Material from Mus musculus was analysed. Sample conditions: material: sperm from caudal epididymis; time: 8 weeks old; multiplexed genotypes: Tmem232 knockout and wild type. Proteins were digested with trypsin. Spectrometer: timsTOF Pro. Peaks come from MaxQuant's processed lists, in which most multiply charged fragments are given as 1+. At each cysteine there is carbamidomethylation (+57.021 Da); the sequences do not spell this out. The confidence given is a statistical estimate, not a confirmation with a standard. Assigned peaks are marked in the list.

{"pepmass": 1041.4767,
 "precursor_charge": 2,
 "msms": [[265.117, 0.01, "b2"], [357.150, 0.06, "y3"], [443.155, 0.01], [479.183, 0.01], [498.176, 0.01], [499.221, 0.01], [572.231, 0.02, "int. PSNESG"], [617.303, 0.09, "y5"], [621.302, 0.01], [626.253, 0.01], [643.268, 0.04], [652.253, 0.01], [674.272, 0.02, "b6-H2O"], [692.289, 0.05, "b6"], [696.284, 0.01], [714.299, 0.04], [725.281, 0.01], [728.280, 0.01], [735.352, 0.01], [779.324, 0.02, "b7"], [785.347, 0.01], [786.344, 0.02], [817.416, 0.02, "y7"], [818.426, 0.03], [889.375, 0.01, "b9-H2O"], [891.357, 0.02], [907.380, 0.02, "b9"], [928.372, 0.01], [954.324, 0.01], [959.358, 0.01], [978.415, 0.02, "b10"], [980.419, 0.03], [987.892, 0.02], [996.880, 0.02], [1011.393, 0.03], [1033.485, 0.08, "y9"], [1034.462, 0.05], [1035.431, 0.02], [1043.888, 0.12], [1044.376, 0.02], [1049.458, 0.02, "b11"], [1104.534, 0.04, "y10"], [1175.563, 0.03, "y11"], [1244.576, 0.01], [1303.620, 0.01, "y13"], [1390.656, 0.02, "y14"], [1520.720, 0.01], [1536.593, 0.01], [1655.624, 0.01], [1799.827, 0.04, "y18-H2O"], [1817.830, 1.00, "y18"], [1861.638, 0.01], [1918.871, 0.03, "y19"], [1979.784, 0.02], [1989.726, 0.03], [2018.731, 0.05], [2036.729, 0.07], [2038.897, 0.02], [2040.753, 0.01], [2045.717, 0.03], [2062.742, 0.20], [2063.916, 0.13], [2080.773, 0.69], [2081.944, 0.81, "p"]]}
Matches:
* YTPSNESGAAASESLFISNH, probability 99%
Chemical formula: C89H132N24O34
Theoretical neutral mass: 2080.9338 Da
Mass error: +2.4 ppm
Matched intensity: 55%
Protein's organism: Mus musculus
Observed mass: 2080.939 Da